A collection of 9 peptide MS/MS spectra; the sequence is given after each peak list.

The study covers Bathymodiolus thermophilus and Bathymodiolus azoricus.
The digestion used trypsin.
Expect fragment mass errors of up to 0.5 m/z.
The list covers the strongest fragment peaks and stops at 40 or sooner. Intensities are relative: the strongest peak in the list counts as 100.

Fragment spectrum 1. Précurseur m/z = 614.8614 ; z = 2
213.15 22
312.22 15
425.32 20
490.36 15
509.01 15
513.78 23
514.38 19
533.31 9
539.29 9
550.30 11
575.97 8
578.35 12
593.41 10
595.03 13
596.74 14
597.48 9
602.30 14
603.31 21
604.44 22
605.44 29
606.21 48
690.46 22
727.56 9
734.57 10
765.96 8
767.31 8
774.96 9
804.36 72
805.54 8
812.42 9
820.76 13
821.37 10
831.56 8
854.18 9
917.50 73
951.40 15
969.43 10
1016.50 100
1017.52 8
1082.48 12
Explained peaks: 1016.50 is y9, 917.50 is y8, 804.36 is y7, 606.21 is p-H2O++, 690.46 is y6, 213.15 is b2, 603.31 is y5, 425.32 is b4, 312.22 is b3, 490.36 is y4, 509.01 is y9++, 1082.48 is b10, 969.43 is b9, 539.29 is b5, 805.54 is y7 iso1, 1017.52 is y9 iso1
Leading candidate: VLVINSLDDLK
Estimated probability: 0.99
Runners-up: none
Modifications: none | Chemical formula: C55H97N13O18 | Monoisotopic mass: 1227.7075 Da | Explained intensity: 61% | Backbone bonds with an ion: 8 of 10 | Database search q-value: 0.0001 | Observed mass: 1227.708 Da

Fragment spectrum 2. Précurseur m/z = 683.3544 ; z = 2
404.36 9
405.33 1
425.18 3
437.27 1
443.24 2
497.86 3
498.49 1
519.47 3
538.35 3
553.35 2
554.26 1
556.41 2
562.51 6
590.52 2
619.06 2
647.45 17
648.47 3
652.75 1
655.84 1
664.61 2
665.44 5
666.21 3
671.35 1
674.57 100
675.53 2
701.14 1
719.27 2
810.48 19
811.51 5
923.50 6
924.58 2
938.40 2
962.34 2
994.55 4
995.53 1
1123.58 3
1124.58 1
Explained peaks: 674.57 is p-H2O++, 810.48 is y7, 647.45 is y6, 404.36 is y3, 562.51 is y10++, 923.50 is y8, 811.51 is y7 iso1, 994.55 is y9, 425.18 is b4-H2O, 1123.58 is y10, 648.47 is y6 iso1, 519.47 is y4, 538.35 is b5-H2O, 497.86 is y9++, 619.06 is y11++, 556.41 is b5, 924.58 is y8 iso1, 405.33 is y3 iso1, 995.53 is y9 iso1, 1124.58 is y10 iso1
Leading candidate: EIEALYGADKTR
Estimated probability: 0.99
Runners-up: none
Modifications: none | Chemical formula: C59H96N16O21 | Monoisotopic mass: 1364.6936 Da | Explained intensity: 85% | Backbone bonds with an ion: 8 of 11 | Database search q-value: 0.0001 | Observed mass: 1364.694 Da

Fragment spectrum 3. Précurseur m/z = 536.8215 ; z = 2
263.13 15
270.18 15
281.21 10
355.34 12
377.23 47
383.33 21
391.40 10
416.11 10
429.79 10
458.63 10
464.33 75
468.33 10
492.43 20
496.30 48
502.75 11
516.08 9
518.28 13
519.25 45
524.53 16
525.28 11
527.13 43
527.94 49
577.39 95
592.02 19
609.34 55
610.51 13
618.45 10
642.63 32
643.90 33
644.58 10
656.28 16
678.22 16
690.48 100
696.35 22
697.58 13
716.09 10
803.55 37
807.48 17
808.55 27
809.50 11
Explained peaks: 690.48 is y6, 577.39 is y5, 464.33 is y4, 609.34 is b6, 527.94 is p-H2O++, 496.30 is b5, 377.23 is y3, 803.55 is y7, 696.35 is b7, 383.33 is b4, 270.18 is b3, 610.51 is b6 iso1, 355.34 is a4
Leading candidate: VGIIIISSDR
Estimated probability: 0.99
Runners-up: none
Modifications: none | Chemical formula: C47H85N13O15 | Monoisotopic mass: 1071.6288 Da | Explained intensity: 56% | Backbone bonds with an ion: 5 of 9 | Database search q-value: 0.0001 | Observed mass: 1071.628 Da

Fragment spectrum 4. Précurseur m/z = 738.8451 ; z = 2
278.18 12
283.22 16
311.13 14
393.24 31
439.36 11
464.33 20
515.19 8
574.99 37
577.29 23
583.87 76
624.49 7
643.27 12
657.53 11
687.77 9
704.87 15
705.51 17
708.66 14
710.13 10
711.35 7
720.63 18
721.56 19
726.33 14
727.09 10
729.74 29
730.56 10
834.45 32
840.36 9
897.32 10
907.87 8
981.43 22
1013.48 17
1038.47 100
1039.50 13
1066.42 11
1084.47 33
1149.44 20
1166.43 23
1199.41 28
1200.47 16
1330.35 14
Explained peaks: 1038.47 is y9, 583.87 is y10++, 574.99 is y10-H2O++, 1084.47 is b9, 834.45 is y7, 393.24 is y3, 729.74 is p-H2O++, 1199.41 is b10, 577.29 is y5, 1166.43 is y10, 981.43 is y8, 464.33 is y4, 1149.44 is y10-NH3, 705.51 is y6, 1013.48 is b8, 1200.47 is b10 iso1, 283.22 is a2, 1330.35 is b11, 311.13 is b2, 1039.50 is y9 iso1, 278.18 is y2, 643.27 is b5, 439.36 is b3, 1066.42 is b9-H2O, 657.53 is y11++
Leading candidate: YFQGFEQLADMK
Estimated probability: 0.99
Runners-up: none
Modifications: none | Chemical formula: C68H97N15O20S | Monoisotopic mass: 1475.6755 Da | Explained intensity: 79% | Backbone bonds with an ion: 11 of 11 | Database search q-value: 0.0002 | Observed mass: 1475.676 Da

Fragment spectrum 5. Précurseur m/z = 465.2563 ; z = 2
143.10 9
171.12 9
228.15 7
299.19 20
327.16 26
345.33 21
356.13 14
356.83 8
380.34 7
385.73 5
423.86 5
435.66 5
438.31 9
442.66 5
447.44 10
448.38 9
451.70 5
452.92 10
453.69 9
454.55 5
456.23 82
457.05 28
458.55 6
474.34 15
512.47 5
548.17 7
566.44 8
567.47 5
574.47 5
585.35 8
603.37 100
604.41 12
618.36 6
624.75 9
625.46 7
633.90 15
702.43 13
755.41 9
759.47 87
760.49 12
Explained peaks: 603.37 is y5, 759.47 is y7, 327.16 is b4, 345.33 is y3, 474.34 is y4, 702.43 is y6, 760.49 is y7 iso1, 604.41 is y5 iso1, 438.31 is b5-H2O, 143.10 is a2, 171.12 is b2, 755.41 is b8, 380.34 is y7++, 228.15 is b3
Leading candidate: GLGVEEGLR
Estimated probability: 0.99
Runners-up: none
Modifications: none | Chemical formula: C39H68N12O14 | Monoisotopic mass: 928.4978 Da | Explained intensity: 53% | Backbone bonds with an ion: 6 of 8 | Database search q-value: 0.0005 | Observed mass: 928.498 Da

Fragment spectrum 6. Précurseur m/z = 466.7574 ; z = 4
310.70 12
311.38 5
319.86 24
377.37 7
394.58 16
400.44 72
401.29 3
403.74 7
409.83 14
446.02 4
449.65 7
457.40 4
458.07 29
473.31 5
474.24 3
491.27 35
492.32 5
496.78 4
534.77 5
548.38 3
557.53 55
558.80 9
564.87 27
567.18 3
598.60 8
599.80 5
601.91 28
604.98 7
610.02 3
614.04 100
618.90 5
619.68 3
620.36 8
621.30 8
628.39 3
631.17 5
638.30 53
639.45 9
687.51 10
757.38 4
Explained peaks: 614.04 is b11++, 557.53 is b10++, 638.30 is y5, 491.27 is y4, 564.87 is y14+++, 319.86 is y5++, 409.83 is b11+++, 687.51 is b12++, 639.45 is y5 iso1, 621.30 is y5-NH3, 620.36 is y5-H2O, 377.37 is y3, 618.90 is y10++, 492.32 is y4 iso1, 473.31 is y4-H2O, 757.38 is b7, 628.39 is b6
Leading candidate: ATDKIVEKDLIFNTEK
Estimated probability: 0.99
Runners-up: none
Modifications: none | Chemical formula: C83H138N20O28 | Monoisotopic mass: 1862.9989 Da | Explained intensity: 60% | Backbone bonds with an ion: 7 of 15 | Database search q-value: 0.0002 | Observed mass: 1863.000 Da

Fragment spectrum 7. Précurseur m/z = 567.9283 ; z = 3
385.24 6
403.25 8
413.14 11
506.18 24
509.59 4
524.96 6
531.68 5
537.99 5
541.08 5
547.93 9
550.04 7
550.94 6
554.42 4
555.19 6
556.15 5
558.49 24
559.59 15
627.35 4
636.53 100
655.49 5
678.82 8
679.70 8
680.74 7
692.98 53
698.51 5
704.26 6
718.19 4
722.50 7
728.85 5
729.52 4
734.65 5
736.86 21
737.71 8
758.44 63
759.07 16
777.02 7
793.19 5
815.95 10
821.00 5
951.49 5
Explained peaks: 636.53 is y10++, 758.44 is y12++, 692.98 is y11++, 506.18 is y8++ or y12+++, 413.14 is b4-H2O, 815.95 is y13++, 403.25 is b7++ or a4, 698.51 is y5
Leading candidate: ADMLEMNQAIDHWK
Estimated probability: 0.99
Runners-up: none
Modifications: none | Chemical formula: C73H112N20O23S2 | Monoisotopic mass: 1700.7651 Da | Explained intensity: 53% | Backbone bonds with an ion: 5 of 13 | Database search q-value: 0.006 | Observed mass: 1700.763 Da

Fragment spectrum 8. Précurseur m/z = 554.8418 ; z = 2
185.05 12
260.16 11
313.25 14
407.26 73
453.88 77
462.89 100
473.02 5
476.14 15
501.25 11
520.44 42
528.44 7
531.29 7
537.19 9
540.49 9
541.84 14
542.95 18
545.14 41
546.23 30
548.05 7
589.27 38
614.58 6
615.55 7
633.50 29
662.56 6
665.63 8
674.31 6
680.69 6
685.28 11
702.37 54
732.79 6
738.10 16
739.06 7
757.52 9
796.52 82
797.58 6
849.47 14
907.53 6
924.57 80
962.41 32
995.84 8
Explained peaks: 462.89 is y7++, 796.52 is y6, 924.57 is y7, 407.26 is y3, 702.37 is b6, 520.44 is y4, 589.27 is b5, 962.41 is b8, 633.50 is y5, 476.14 is b4, 849.47 is b7, 313.25 is b3, 185.05 is b2, 260.16 is y2, 685.28 is b6-NH3, 907.53 is y7-NH3, 797.58 is y6 iso1, 674.31 is a6
Leading candidate: LAQYLIFLK
Estimated probability: 0.99
Runners-up: none
Modifications: none | Chemical formula: C56H89N11O12 | Monoisotopic mass: 1107.6692 Da | Explained intensity: 67% | Backbone bonds with an ion: 7 of 8 | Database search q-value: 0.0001 | Observed mass: 1107.669 Da

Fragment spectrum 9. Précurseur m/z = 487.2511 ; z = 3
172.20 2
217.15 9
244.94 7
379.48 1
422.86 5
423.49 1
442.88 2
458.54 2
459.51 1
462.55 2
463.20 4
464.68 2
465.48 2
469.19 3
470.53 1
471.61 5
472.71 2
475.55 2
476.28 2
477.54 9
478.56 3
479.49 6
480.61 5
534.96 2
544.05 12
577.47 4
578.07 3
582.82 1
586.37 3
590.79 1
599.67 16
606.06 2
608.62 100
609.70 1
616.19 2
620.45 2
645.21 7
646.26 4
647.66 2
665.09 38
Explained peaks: 608.62 is y10++, 665.09 is y11++, 599.67 is y10-NH3++ or y10-H2O++, 544.05 is y9++, 217.15 is a2, 244.94 is b2, 479.49 is y8++, 422.86 is y7++, 616.19 is b5
Leading candidate: MLEELSHQGFLR
Estimated probability: 0.99
Runners-up: none
Modifications: none | Chemical formula: C64H102N18O19S | Monoisotopic mass: 1458.7289 Da | Explained intensity: 70% | Backbone bonds with an ion: 5 of 11 | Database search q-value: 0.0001 | Observed mass: 1458.731 Da